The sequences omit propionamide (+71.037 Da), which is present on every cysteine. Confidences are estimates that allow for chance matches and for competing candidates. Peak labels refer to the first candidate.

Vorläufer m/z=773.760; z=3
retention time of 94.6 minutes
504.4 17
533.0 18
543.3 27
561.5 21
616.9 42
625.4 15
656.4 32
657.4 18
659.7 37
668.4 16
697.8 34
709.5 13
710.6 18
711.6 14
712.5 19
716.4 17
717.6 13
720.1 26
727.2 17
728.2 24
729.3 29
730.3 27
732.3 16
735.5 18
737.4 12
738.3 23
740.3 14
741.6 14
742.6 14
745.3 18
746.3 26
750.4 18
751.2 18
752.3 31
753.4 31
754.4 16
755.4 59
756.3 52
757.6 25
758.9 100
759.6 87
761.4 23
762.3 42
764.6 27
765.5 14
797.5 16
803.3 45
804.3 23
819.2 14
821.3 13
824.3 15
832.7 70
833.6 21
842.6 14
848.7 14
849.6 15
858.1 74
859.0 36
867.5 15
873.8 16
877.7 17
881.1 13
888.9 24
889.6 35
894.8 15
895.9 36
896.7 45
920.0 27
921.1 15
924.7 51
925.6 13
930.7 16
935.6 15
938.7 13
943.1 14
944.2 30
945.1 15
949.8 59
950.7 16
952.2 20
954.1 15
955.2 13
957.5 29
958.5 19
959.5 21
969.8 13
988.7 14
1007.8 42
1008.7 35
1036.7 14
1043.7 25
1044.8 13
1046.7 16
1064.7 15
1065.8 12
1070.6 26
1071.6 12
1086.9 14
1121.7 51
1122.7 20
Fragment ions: 668.4 [y6] | 797.5 [y7 +E] | 1007.8 [y9 +PL] | 1064.7 [y10 +G] | 1121.7 [y11 +G] | 561.5 [y11^2+] | 625.4 [y12^2+ +Q] | 710.6 [y14^2+ +GI] | 758.9 [y15^2+ +P] | 832.7 [y16^2+ +F] | 924.7 [y18^2+ +AI] | 988.7 [y19^2+ +K] | 659.7 [y19^3+] | 543.3 [b5] | 656.4 [b6 +I] | 803.3 [b7 +F] | 957.5 [b9 +PG] | 1070.6 [b10 +I] | 762.3 [b15^2+] | 1043.7 [b20^2+] | 657.4 [b6 iso1] | 804.3 [b7 iso1] | 958.5 [b9 iso1] | 1065.8 [y10 iso1] | 1071.6 [b10 iso1] | 1122.7 [y11 iso1]
Call: DIDKAIFPGIQGGPLEHIIASK 99%
Formula: C106H171N27O31; Monoisotopic mass: 2318.2634 Da; Matched intensity: 32%; Cleavages seen: 14 of 21; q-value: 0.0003; Species: Clostridioides difficile; Measured neutral mass: 2318.258 Da

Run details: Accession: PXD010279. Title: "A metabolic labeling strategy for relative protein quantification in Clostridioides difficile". The sample was prepared from Clostridioides difficile 630. Cytosolic protein from sonicated cells, 14N sample mixed 1:1 with 15N heavy standard, SDS-PAGE with 10 gel slices, in-gel trypsin digestion, iRT peptides; nanoLC C18 80 min gradient, LTQ Orbitrap Velos Pro, top-20 DDA. Sample conditions: strain: 630Δerm; material: cells; extract: cytosolic protein fraction; medium: brain heart infusion (BHI) complex medium; time: late exponential phase; internal standard: 15N-labelled cells grown on 15N-CDCM. The enzyme used for digestion was trypsin. Fragment spectra were generated by CID and measured on LTQ Orbitrap Velos. Fragments were measured at unit resolution, so match them within 0.5 m/z.